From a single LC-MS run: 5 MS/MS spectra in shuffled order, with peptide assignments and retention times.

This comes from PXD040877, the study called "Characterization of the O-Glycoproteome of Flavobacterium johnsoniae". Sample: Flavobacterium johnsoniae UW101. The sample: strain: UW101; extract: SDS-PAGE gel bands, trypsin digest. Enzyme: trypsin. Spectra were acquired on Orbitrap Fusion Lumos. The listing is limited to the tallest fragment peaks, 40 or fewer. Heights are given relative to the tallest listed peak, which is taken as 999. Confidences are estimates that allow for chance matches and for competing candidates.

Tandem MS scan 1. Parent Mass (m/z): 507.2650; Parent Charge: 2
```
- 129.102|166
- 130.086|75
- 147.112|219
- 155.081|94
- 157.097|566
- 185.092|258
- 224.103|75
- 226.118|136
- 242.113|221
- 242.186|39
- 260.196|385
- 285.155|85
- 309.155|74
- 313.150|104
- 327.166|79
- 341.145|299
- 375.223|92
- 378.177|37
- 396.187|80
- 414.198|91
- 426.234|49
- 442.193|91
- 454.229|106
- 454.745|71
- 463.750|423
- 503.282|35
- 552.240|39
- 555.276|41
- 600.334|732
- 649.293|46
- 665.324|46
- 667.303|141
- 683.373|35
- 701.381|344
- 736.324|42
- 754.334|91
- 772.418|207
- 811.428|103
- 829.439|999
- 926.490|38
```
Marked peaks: y1-H2O (129.102), y1-NH3 (130.086), y1 (147.112), int(PG) (155.081), a2 (157.097), b2 (185.092), b3-H2O (224.103), int(PQ) (226.118), b3 (242.113), y2-H2O (242.186), y2 (260.196), a4 (285.155), int(TPQ-H2O) (309.155), b4 (313.150), int(TPQ) (327.166), int(PQD) (341.145), y3 (375.223), b5-H2O (396.187), b5 (414.198), int(TPQD) (442.193), int(PQDI) (454.229), y9-H2O 2+ (454.745), y9 2+ (463.750), y4 (503.282), y5 (600.334), y6-H2O (683.373), y6 (701.381), b8-H2O (736.324), b8 (754.334), y7 (772.418), y8-H2O (811.428), y8 (829.439), y9 (926.490)
Interpretation: SPGATPQDIK
Reliability: 0.99
RT (min): 22.5

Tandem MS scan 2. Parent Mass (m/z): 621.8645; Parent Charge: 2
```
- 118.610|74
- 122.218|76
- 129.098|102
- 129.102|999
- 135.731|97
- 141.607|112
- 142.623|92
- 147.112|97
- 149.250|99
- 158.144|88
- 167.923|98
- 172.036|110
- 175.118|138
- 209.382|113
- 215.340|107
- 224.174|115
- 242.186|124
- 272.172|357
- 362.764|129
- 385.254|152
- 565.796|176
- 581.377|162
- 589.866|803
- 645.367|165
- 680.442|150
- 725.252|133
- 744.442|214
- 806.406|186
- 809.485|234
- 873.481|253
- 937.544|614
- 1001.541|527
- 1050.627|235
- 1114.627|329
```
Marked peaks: y1 (175.118), b2-H2O (224.174), b2 (242.186), y2 (272.172), y3 (385.254), y5-CH4SO (581.377), p-CH4SO 2+ (589.866), y5 (645.367), y6-CH4SO (680.442), y6 (744.442), y7-CH4SO (809.485), y7 (873.481), y8-CH4SO (937.544), y8 (1001.541), y9-CH4SO (1050.627), y9 (1114.627)
Interpretation: KLQEVM(ox)LLPR
Reliability: 0.99
RT (min): 31.2

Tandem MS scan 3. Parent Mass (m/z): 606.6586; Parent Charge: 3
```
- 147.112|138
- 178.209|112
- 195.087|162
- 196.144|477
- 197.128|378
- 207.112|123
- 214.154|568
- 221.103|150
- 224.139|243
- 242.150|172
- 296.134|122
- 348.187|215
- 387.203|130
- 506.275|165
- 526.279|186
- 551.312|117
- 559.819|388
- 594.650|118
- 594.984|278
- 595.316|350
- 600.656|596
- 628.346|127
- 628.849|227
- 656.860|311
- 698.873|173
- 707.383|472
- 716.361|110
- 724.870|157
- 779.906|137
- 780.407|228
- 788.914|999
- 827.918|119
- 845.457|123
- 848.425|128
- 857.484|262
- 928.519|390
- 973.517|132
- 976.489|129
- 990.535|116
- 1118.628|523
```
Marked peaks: y1 (147.112), int(GH) (195.087), a2 (214.154), b2-H2O (224.139), b2 (242.150), int(TGH) (296.134), y3 (348.187), b3-H2O (387.203), y13 3+ (526.279), y9 2+ (559.819), p-H2O 3+ (600.656), y10 2+ (628.346), y11 2+ (656.860), y12-NH3 2+ (698.873), y12 2+ (707.383), y13-H2O 2+ (779.906), y13-NH3 2+ (780.407), y13 2+ (788.914), b14-NH3 2+ (827.918), y14 2+ (845.457), y9 (1118.628)
Interpretation: QIYTGHPLREFKSNK
Reliability: 0.99
RT (min): 24.6

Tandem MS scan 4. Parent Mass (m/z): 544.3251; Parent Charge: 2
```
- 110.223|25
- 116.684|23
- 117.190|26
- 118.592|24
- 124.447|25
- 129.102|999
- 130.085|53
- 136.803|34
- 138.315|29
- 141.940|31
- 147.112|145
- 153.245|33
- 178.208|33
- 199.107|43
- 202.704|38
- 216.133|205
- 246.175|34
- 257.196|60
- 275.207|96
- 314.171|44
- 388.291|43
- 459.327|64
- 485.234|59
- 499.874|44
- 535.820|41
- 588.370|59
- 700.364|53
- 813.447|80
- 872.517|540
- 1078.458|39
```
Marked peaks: y1-H2O (129.102), y1-NH3 (130.085), y1 (147.112), b2-NH3 (199.107), b2 (216.133), y2-H2O (257.196), y2 (275.207), int(IEA) (314.171), y3 (388.291), y4 (459.327), y5 (588.370), b7 (700.364), b8 (813.447), y8 (872.517)
Interpretation: SKGNIEALKK
Reliability: 0.99
RT (min): 19.1

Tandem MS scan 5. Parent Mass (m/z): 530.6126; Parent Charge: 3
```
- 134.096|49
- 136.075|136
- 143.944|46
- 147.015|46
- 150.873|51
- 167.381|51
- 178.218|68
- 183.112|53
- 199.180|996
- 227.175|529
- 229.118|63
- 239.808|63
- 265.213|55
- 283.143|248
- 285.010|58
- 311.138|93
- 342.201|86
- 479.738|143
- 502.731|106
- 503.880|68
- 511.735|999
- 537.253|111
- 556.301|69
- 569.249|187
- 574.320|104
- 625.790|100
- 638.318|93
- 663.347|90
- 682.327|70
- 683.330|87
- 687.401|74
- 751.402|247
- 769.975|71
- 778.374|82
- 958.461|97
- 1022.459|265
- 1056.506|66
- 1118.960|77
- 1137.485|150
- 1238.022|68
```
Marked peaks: a2 (199.180), b2 (227.175), int(ID) (229.118), int(LID) (342.201), y8-CH4SO 2+ (479.738), y8-H2O 2+ (502.731), y8 2+ (511.735), y9-CH4SO 2+ (537.253), y9 2+ (569.249), y10 2+ (625.790), y5 (663.347), y11 2+ (682.327), y6 (778.374), y8-CH4SO (958.461), y8 (1022.459), y9 (1137.485)
Interpretation: ILLIDPM(ox)DDKLC(cam)K
Reliability: 0.99
RT (min): 37.0